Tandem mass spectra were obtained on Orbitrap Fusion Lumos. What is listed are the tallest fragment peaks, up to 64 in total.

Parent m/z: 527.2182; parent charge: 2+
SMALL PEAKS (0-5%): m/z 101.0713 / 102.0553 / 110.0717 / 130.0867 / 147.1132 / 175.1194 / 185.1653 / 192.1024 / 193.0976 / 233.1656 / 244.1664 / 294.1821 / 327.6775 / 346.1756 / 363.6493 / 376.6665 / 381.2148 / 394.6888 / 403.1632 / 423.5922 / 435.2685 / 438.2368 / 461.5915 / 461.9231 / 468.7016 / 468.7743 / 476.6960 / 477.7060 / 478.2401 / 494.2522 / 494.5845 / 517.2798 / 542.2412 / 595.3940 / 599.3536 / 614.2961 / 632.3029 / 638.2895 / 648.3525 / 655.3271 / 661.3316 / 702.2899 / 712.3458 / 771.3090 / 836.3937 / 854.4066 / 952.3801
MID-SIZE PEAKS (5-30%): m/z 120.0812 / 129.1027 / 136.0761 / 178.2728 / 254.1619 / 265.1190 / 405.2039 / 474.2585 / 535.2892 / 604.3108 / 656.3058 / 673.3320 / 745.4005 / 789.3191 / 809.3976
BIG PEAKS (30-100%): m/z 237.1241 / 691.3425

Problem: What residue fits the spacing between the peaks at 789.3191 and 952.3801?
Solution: The gap amounts to 163.0610; the matching residue is tyrosine (Y) at residue mass 163.0633.

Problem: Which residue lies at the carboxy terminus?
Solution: Lysine [K].

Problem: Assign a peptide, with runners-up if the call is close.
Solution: TYSS[Phospho]PGSFK
Conf.: 0.99
Runners-up: none in contention

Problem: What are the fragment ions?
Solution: 237.1241 = a2 | 691.3425 = y7-H3PO4 | 535.2892 = y5 | 789.3191 = y7 | 136.0761 = imm Y | 265.1190 = b2 | 129.1027 = y1-H2O | 604.3108 = y6-H3PO4 | 120.0812 = imm F | 147.1132 = y1 | 294.1821 = y2 | 346.1756 = y7-H3PO4²⁺ | 381.2148 = y3 | 702.2899 = y6 | 476.6960 = y8²⁺ | 517.2798 = y5-H2O | 130.0867 = y1-NH3 | 952.3801 = y8 | 854.4066 = y8-H3PO4 | 771.3090 = y7-H2O | 438.2368 = y4